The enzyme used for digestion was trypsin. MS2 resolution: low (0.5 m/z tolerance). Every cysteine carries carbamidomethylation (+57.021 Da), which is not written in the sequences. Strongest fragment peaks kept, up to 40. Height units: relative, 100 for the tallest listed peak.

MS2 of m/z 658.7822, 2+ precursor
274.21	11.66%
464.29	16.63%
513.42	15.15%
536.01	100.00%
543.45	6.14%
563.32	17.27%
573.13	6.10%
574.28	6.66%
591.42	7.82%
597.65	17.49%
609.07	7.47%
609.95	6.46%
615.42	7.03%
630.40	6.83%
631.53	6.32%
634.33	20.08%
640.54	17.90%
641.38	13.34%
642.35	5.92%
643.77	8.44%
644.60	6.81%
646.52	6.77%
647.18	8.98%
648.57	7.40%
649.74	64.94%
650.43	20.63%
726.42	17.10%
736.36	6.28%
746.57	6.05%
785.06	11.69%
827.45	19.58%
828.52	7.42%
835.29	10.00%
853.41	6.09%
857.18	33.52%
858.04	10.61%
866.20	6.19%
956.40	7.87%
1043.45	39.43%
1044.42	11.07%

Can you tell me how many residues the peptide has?
Length: 10 residues.

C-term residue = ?
Arginine (R).

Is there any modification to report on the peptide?
No, none.

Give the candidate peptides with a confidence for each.
SWSETYVECR
Confidence: confident
Not ruled out: n/a

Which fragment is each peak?
464.29 y3+; 563.32 y4+; 726.42 y5+; 827.45 y6+; 956.40 y7+; 1043.45 y8+; 615.42 y9++; 274.21 b2+; 591.42 b5+; 853.41 b7+; 513.42 y8-H2O++; 574.28 b5-NH3+; 736.36 b6-H2O+; 649.74 precursor-H2O++; 828.52 y6+ isotope; 1044.42 y8+ isotope

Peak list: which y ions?
y3, y4, y5, y6, y7, y8 and y9.

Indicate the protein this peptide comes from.
WSC domain-containing protein (A0A8W8MIC1), residues 215 to 224 (other genes whose proteins hold it: 2).

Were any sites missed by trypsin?
No.